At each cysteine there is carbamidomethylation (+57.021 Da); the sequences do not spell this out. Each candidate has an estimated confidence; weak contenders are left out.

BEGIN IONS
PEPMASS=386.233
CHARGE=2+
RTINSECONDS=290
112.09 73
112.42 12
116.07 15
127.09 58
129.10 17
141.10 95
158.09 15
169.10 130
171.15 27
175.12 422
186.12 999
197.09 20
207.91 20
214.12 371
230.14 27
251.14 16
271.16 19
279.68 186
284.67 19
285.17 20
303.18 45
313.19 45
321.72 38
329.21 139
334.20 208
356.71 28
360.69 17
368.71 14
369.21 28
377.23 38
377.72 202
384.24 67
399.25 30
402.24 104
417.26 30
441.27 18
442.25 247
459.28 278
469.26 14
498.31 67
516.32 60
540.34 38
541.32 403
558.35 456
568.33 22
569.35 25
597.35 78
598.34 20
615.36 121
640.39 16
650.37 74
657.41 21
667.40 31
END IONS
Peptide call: NVVGARR
Probability correct: 90%
Modifications: none
Theoretical neutral mass: 770.4511 Da
Share of listed intensity explained: 75%
Backbone bonds with an ion: 4 of 6
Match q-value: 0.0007
Assigned peaks:
112.09  imm(R-NH3)
158.09  y1-NH3
175.12  y1
186.12  a2
197.09  b2-NH3
214.12  b2
230.14  y4++
271.16  y5-NH3++
279.68  y5++
285.17  internal-GAR
313.19  b3
329.21  y6++
377.23  precursor-H2O++
377.72  precursor-NH3++
384.24  internal-VGAR
441.27  y4-H2O
442.25  y4-NH3
459.28  y4
541.32  y5-NH3
558.35  y5
569.35  a6
597.35  b6
640.39  y6-NH3
657.41  y6

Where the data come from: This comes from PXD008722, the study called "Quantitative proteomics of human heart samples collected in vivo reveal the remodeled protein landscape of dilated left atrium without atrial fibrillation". Source species: Homo sapiens. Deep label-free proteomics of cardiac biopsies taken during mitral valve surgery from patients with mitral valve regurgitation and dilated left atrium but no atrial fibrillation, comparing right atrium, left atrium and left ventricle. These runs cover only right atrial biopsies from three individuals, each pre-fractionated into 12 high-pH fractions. Recorded for this sample: material: right atrium biopsy; clinical group: mitral valve regurgitation; fraction: 1. Digested with trypsin. Tandem mass spectra were obtained on Q Exactive by means of HCD fragmentation.